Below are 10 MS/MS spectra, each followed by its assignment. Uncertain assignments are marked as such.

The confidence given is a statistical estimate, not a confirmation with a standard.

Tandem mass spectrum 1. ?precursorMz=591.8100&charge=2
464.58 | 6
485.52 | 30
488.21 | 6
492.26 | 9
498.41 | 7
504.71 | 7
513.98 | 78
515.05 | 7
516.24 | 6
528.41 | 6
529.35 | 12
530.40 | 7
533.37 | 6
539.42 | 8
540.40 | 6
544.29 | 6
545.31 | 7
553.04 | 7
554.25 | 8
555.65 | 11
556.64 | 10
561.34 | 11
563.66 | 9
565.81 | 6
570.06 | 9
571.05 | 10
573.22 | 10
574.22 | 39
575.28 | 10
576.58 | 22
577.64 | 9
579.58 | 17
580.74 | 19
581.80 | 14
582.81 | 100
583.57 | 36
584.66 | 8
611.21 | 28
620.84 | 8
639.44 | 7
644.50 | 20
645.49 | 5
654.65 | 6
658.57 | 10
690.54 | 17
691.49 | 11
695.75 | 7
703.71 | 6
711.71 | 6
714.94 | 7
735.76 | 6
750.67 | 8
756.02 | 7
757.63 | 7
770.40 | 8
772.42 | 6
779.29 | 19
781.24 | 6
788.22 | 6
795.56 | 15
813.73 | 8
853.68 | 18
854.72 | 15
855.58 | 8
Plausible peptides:
#1 GVGPDLDGPTVR (prob. 40%)
#2 another sequence or form (prob. 60%)
Precursor neutral mass: 1181.605 Da
Labelled peaks: 513.98 y10(2+); 529.35 y5; 539.42 b6; 582.81 parent-18(2+); 644.50 y6; 645.49 y6+i

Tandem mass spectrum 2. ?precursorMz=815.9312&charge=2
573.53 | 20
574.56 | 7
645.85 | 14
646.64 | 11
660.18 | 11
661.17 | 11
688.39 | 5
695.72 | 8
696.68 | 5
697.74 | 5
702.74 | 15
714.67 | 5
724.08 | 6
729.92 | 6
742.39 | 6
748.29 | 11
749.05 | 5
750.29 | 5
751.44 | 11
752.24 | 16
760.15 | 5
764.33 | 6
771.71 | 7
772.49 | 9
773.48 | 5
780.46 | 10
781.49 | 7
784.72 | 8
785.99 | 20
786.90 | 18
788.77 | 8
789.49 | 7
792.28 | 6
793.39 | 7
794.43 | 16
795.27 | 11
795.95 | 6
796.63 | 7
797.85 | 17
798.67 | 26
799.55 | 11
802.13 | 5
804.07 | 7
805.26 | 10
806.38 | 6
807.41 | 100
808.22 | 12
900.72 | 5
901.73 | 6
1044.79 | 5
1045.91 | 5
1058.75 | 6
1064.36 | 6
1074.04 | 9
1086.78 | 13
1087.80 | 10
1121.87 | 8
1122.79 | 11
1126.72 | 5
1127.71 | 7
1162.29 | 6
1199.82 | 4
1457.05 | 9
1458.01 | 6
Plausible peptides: not identified
Precursor neutral mass: 1629.848 Da

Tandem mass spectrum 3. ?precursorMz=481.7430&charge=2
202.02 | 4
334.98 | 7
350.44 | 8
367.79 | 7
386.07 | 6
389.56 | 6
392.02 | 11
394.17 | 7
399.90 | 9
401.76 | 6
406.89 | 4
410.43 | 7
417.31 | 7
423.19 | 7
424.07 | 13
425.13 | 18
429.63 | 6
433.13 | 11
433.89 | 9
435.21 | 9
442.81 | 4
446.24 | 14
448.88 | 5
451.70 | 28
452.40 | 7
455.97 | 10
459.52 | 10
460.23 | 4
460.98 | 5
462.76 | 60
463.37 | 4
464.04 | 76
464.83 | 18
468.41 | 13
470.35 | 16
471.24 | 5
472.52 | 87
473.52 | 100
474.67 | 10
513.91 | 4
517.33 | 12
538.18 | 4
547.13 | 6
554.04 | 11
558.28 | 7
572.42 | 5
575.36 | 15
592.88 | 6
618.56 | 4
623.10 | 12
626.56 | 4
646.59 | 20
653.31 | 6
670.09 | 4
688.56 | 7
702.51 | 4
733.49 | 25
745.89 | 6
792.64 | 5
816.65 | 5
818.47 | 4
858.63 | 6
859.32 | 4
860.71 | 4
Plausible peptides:
#1 DNSEEIKK (prob. 95%)
Chemical formula: C39H67N11O17
Mass error: -0.2 ppm
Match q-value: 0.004
Precursor neutral mass: 961.471 Da
Order taken from the database: D1-N2, I6-K7
Labelled peaks: 446.24 b4; 472.52 parent-18(2+); 517.33 y4; 558.28 b5-17; 575.36 b5; 646.59 y5; 733.49 y6; 816.65 b7

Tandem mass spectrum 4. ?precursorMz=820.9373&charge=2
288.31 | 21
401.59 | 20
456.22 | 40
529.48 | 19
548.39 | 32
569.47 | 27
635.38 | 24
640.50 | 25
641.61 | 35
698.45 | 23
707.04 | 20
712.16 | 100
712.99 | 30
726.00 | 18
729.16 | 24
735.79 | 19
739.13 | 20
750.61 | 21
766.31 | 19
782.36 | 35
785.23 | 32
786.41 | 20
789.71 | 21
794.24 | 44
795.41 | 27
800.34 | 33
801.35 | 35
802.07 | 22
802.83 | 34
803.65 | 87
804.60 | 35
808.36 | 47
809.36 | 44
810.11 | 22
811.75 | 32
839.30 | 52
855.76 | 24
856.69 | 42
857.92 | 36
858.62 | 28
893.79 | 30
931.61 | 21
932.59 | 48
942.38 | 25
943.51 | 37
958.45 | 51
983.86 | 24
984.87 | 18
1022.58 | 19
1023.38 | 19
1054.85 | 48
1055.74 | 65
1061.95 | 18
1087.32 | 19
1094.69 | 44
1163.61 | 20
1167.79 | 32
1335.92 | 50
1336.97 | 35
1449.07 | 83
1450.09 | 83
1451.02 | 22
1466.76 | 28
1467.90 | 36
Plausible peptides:
#1 QRDGKPRGTSTPPSR via the M+1 peak (prob. 25%)
#2 ATAAGSKPTGNGVPTPSK (prob. 15%)
#3 another sequence or form (prob. 60%)
More than one peptide fits the precursor and some of the fragments.
Precursor neutral mass: 1639.860 Da (M+1 peak)
Labelled peaks under the best match: 456.22 y4; 641.61 b12(2+); 811.75 parent-18(2+); 958.45 y9; 1055.74 y10

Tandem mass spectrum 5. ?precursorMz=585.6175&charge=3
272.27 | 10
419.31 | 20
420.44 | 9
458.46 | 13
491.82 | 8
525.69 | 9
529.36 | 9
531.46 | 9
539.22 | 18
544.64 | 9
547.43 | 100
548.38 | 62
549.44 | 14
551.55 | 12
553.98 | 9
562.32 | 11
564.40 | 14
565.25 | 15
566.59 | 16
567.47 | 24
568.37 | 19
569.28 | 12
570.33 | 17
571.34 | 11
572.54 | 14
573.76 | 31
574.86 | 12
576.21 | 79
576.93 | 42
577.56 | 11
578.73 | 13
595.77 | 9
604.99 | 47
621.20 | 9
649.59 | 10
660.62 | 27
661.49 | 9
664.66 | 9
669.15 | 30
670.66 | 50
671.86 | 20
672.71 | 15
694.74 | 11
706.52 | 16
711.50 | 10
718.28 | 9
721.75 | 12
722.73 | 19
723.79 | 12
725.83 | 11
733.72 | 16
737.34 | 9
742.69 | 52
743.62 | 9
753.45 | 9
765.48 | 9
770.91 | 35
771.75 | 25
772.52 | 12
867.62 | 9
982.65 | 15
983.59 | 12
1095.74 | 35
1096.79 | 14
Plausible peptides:
#1 DDVHVTEADLLQM[Oxidation]PR (prob. 90%)
Chemical formula: C73H119N21O27S
Mass error: +0.1 ppm
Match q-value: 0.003
Precursor neutral mass: 1753.831 Da
Order taken from the database: D1-V5, T6-A8, P14-R15
Labelled peaks: 272.27 y2; 419.31 y3; 491.82 b9(2+); 547.43 y4; 566.59 b5; 595.77 y10(2+); 604.99 b11(2+); 649.59 b6-18; 660.62 y5; 661.49 y5+i; 669.15 b12(2+); 742.69 b13(2+); 867.62 b8; 982.65 b9; 983.59 b9+i; 1095.74 b10; 1096.79 b10+i

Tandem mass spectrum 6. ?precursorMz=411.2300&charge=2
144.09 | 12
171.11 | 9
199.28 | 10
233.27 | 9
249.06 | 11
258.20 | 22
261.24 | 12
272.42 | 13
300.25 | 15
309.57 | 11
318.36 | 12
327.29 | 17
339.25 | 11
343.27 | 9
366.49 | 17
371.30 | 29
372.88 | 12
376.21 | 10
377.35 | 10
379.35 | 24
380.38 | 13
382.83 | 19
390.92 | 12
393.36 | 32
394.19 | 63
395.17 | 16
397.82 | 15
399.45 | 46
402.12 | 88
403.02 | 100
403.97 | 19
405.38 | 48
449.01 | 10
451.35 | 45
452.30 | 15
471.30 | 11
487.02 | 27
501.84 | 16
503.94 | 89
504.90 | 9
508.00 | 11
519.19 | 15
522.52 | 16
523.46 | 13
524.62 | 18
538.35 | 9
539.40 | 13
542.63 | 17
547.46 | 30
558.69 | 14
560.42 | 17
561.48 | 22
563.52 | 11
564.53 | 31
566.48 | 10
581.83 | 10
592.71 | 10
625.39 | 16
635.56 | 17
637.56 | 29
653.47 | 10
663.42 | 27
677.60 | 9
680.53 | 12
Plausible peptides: unassigned
Precursor neutral mass: 820.445 Da

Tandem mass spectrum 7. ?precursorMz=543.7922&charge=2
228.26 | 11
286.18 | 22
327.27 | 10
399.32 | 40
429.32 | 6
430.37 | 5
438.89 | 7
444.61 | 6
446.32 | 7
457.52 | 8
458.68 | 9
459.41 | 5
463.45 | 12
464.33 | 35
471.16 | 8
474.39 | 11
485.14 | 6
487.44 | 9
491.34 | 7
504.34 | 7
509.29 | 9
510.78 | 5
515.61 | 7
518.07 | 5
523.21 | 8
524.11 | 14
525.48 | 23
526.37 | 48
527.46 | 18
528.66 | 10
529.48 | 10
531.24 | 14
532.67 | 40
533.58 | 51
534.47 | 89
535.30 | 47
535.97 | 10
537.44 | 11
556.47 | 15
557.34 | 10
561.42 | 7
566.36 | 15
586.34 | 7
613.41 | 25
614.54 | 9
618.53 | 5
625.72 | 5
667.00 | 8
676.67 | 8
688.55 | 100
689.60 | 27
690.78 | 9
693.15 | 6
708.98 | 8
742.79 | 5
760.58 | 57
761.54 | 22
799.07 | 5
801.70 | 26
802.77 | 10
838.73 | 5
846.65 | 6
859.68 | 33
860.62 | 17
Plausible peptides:
#1 LNVFSGFFR (prob. 65%)
#2 another sequence or form (prob. 35%)
Precursor neutral mass: 1085.570 Da
Labelled peaks: 228.26 b2; 327.27 b3; 474.39 b4; 487.44 y8(2+); 526.37 y4; 527.46 y4+i; 561.42 b5; 613.41 y5; 614.54 y5+i; 618.53 b6; 760.58 y6; 761.54 y6+i; 859.68 y7; 860.62 y7+i

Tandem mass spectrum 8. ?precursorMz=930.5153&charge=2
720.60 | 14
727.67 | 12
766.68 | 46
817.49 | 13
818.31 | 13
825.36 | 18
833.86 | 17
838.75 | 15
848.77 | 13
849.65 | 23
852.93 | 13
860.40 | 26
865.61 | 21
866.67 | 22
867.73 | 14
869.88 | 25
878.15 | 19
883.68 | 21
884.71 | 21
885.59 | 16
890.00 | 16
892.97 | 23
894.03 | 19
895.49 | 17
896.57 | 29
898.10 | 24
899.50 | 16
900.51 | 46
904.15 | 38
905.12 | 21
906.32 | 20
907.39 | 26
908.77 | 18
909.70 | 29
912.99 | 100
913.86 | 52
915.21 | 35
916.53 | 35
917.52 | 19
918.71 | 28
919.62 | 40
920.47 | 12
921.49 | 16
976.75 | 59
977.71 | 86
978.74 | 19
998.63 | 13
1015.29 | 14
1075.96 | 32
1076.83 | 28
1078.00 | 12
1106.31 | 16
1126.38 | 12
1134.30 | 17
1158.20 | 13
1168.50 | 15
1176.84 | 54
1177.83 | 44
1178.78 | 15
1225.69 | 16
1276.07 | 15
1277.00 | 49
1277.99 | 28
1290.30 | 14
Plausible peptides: unidentified
Precursor neutral mass: 1859.016 Da

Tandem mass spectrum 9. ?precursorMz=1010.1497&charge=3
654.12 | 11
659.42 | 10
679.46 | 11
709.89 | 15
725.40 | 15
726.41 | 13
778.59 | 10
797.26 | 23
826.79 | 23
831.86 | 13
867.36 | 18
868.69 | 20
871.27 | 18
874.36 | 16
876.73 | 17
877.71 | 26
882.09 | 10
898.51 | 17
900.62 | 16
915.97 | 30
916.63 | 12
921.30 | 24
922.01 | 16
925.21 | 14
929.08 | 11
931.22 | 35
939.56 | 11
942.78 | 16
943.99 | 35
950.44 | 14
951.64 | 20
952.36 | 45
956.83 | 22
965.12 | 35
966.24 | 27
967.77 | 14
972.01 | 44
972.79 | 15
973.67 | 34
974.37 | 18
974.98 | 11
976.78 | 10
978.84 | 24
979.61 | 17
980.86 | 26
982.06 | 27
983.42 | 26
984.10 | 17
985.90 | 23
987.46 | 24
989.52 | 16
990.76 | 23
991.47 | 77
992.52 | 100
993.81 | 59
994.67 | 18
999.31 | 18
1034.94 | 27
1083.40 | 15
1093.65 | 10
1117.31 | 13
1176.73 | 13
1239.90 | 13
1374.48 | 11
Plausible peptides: unassigned
Precursor neutral mass: 3027.427 Da

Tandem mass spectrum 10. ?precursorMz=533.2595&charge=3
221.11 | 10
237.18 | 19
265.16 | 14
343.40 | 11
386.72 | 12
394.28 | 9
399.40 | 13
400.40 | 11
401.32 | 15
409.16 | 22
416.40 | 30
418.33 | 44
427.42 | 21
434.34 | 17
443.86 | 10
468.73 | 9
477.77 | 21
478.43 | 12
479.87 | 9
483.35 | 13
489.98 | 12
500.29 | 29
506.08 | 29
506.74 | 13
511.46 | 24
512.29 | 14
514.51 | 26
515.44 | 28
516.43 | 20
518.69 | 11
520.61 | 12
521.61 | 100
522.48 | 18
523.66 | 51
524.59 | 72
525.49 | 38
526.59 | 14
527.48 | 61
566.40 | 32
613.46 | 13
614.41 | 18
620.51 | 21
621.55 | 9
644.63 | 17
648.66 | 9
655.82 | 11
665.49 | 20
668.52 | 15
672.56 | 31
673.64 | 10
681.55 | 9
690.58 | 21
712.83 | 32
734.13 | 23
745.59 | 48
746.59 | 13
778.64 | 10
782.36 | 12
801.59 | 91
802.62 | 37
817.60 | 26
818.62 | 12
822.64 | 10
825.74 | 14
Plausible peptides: unidentified
Precursor neutral mass: 1596.757 Da

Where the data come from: organism=Selaginella moellendorffii. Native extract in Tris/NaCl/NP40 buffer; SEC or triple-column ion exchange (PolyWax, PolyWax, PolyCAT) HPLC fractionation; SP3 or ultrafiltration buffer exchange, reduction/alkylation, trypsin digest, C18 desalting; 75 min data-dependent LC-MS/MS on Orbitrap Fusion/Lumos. The digest was prepared with trypsin. The peptides were measured on Orbitrap Fusion Lumos. Low-resolution MS/MS; allow 0.5 m/z on fragment masses.